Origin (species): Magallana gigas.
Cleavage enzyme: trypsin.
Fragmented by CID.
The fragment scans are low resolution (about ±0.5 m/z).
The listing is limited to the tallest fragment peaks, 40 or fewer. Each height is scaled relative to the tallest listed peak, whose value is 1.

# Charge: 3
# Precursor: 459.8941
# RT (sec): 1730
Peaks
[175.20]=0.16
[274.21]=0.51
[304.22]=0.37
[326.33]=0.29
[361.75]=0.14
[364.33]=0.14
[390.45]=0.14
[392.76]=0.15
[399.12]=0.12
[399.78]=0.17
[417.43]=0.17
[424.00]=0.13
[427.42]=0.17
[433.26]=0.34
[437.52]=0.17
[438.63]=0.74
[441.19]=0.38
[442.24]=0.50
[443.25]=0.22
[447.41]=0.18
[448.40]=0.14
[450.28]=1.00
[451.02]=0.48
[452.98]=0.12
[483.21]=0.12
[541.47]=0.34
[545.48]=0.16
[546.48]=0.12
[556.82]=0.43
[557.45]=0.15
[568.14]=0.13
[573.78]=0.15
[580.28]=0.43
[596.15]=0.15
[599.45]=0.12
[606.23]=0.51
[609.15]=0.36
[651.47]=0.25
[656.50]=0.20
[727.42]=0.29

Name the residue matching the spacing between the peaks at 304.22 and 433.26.
A gap of 129.04 fits glutamate (E), residue mass 129.04.

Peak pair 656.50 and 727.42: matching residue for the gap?
Taking the difference yields 70.92, in agreement with alanine (A), residue mass 71.04.

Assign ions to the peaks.
175.20 y1 | 304.22 y2 | 433.26 y3 | 580.28 y4 | 651.47 y5 | 326.33 y5^2 | 361.75 y6^2 | 390.45 y7^2 | 599.45 b5 | 656.50 b6 | 727.42 b7 | 364.33 b7^2 | 399.78 b8^2

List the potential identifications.
KIEDLGAAM(ox)EER, probability 99%